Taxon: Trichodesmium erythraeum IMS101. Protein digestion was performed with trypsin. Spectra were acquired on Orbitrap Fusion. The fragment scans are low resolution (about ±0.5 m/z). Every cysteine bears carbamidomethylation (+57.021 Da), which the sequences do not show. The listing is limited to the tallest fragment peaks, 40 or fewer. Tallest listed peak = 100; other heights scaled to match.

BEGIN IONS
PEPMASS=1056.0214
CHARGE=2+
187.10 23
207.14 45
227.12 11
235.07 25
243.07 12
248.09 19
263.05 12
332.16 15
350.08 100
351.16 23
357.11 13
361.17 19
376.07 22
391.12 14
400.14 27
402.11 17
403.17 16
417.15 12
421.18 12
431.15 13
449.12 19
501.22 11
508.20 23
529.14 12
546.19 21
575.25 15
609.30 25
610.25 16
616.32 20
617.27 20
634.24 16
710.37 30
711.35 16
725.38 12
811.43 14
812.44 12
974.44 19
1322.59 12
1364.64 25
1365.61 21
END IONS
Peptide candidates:
  SFDVNAIENFYTTTFITK - 0.99
Chemical formula: C98H143N21O31
Theoretical neutral mass: 2110.0259 Da
Precursor error: +1.1 ppm
Bond coverage: 12 of 17
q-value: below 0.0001
Protein's organism: Trichodesmium erythraeum
Order not fixed by the main ion series: S1-F2, N5-A6, E8-F10, T17-K18
Marked peaks:
| m/z | ion |
|---|---|
| 350.08 | b3 |
| 207.14 | a2 |
| 710.37 | y6 |
| 609.30 | y5 |
| 1364.64 | y11 |
| 235.07 | b2 |
| 351.16 | b3 iso1 |
| 508.20 | y4 |
| 546.19 | b5-NH3 |
| 1365.61 | y11 iso1 |
| 617.27 | b6-NH3 |
| 616.32 | b6-H2O |
| 248.09 | y2 |
| 449.12 | b4 |
| 974.44 | y8 |
| 361.17 | y3 |
| 634.24 | b6 |
| 711.35 | y6 iso1 |
| 332.16 | b3-H2O |
| 811.43 | y7 |
| 431.15 | b4-H2O |
| 421.18 | a4 |